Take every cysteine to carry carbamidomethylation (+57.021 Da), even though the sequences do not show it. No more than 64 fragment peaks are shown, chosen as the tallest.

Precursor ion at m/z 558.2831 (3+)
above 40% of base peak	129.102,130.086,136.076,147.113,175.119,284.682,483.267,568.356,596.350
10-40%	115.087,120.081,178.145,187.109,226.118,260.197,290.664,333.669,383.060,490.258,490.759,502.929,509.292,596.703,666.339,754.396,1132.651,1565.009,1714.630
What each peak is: -
Best match: no peptide assigned
Precursor neutral mass: 1671.827 Da

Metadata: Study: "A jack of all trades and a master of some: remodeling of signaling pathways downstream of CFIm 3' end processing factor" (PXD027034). Taxonomy: Homo sapiens. Sample conditions: material: cultured cells (cell line). The measurements were made on Q Exactive HF.